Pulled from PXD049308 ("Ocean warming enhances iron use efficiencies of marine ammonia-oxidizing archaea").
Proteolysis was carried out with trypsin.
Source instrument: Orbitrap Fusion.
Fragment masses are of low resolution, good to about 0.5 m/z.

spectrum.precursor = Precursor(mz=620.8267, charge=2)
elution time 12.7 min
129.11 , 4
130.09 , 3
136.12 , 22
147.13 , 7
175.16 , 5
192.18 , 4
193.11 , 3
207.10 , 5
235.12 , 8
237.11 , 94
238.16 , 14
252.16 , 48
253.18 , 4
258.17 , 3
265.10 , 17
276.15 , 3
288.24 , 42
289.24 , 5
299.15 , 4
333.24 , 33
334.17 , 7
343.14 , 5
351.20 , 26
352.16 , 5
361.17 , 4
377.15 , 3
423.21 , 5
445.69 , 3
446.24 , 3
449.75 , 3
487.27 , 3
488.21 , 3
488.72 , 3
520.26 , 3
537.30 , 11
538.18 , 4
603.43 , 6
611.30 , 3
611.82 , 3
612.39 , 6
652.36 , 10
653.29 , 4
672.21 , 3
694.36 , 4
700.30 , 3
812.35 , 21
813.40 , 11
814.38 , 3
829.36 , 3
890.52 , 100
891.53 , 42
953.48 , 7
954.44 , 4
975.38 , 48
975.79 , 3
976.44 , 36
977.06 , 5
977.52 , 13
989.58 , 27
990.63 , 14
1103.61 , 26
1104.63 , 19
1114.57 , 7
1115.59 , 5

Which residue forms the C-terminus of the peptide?
R (arginine).

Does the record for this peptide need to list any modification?
None.

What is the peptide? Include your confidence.
HNVPVYQDLR
Reliability: 99%
Competing matches: none found

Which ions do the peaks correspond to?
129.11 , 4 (unknown)
130.09 , 3 (unknown)
136.12 , 22 (Imm-Y)
147.13 , 7 (unknown)
175.16 , 5 (y1)
192.18 , 4 (unknown)
193.11 , 3 (unknown)
207.10 , 5 (unknown)
235.12 , 8 (b2-NH3)
237.11 , 94 (unknown)
238.16 , 14 (unknown)
252.16 , 48 (b2)
253.18 , 4 (unknown)
258.17 , 3 (unknown)
265.10 , 17 (unknown)
276.15 , 3 (unknown)
288.24 , 42 (y2)
289.24 , 5 (unknown)
299.15 , 4 (unknown)
333.24 , 33 (b3-H2O)
334.17 , 7 (unknown)
343.14 , 5 (unknown)
351.20 , 26 (b3)
352.16 , 5 (b3 M+1)
361.17 , 4 (unknown)
377.15 , 3 (unknown)
423.21 , 5 (unknown)
445.69 , 3 (unknown)
446.24 , 3 (unknown)
449.75 , 3 (unknown)
487.27 , 3 (unknown)
488.21 , 3 (unknown)
488.72 , 3 (unknown)
520.26 , 3 (unknown)
537.30 , 11 (unknown)
538.18 , 4 (unknown)
603.43 , 6 (unknown)
611.30 , 3 (unknown)
611.82 , 3 (precursor-H2O²⁺)
612.39 , 6 (unknown)
652.36 , 10 (unknown)
653.29 , 4 (unknown)
672.21 , 3 (unknown)
694.36 , 4 (y5)
700.30 , 3 (unknown)
812.35 , 21 (unknown)
813.40 , 11 (unknown)
814.38 , 3 (unknown)
829.36 , 3 (unknown)
890.52 , 100 (y7)
891.53 , 42 (y7 M+1)
953.48 , 7 (b8)
954.44 , 4 (b8 M+1)
975.38 , 48 (unknown)
975.79 , 3 (unknown)
976.44 , 36 (unknown)
977.06 , 5 (unknown)
977.52 , 13 (unknown)
989.58 , 27 (y8)
990.63 , 14 (y8 M+1)
1103.61 , 26 (y9)
1104.63 , 19 (y9 M+1)
1114.57 , 7 (unknown)
1115.59 , 5 (unknown)

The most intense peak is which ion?
The ion y7 gives the peak at m/z 890.52; it corresponds to the last 7 residues (PVYQDLR), charge 1+.

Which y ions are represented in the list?
y1, y2, y5, y7, y8 and y9.